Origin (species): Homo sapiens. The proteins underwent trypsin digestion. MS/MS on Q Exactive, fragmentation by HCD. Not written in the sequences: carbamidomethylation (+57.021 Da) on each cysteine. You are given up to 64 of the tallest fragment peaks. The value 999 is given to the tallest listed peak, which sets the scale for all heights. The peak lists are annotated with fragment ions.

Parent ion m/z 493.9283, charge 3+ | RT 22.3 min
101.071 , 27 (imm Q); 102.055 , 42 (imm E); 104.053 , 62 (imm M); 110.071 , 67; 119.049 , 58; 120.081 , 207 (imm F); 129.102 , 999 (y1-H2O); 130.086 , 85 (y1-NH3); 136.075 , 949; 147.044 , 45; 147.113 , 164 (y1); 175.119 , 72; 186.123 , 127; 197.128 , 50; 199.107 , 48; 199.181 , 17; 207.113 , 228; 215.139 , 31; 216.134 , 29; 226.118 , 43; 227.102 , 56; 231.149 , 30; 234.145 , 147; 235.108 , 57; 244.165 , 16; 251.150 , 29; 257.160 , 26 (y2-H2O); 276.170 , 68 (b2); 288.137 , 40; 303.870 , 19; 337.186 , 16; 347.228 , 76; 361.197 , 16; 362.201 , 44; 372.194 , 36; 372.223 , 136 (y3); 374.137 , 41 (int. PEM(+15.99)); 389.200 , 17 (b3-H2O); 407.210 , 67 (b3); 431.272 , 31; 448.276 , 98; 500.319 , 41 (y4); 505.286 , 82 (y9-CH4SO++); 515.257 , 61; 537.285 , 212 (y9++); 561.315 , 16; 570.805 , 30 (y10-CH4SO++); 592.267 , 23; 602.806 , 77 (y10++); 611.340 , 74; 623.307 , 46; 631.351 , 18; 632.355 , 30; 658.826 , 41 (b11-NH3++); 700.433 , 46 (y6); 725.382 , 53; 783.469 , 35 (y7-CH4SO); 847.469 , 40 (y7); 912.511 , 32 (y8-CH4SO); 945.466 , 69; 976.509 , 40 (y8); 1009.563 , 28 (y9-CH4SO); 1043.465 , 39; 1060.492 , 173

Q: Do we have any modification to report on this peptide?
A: Yes, namely oxidation on M6.

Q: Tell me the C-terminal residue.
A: Lysine, K.

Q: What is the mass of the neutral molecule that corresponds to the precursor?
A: 1478.763 Da, from (m/z − 1.00728) × 3.

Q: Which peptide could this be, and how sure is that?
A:
1) FKMPEM(+15.99)SIKPQK [99%]
Probable co-eluting peptide: YAGKDGYNYTLSK (3+), giving 234.145 (y2) | 235.108 (b2) | 347.228 (y3) | 448.276 (y4) | 592.267 (b6) | 611.340 (y5) | 725.382 (y6) | 945.466 (y8) | 1060.492 (y9)